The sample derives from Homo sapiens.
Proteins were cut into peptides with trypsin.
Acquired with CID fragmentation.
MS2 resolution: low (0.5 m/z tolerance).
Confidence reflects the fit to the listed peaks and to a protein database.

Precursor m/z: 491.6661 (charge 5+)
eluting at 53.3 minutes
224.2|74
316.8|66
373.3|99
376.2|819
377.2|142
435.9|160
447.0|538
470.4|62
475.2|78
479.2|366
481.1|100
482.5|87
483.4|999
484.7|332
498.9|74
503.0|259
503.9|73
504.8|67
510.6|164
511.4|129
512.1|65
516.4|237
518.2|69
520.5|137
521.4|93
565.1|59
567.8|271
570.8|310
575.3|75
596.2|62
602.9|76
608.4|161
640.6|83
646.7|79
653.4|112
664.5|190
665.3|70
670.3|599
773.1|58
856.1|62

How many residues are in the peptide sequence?
20 residues in total.

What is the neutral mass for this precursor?
Applying (m/z − 1.00728) × 5 yields 2453.294 Da.

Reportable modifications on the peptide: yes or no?
Yes. The peptide carries the following: a TMT 6/10/11-plex tag on K20.

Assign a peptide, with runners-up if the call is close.
LGEHNIEVLEGNEQFINAAK(tmt)
Est. probability: 0.99

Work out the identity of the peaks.
376.2 y1, 224.2 y2^2, 518.2 y3, 316.8 y4^2, 373.3 y5^2, 510.6 y7^2, 575.3 y8^2, 664.5 b6, 567.8 b10^2, 596.2 b11^2, 653.4 b12^2, 377.2 y1+i

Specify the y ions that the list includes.
y1, y2, y3, y4, y5, y7 and y8.

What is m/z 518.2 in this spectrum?
What appears at m/z 518.2 is y3, namely the last 3 residues (AAK), charge 1+.

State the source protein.
Serine protease 1 (PRSS1, P07477), residues 73 to 92 (other genes whose proteins hold it: 2).

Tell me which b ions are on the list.
b6, b10, b11 and b12.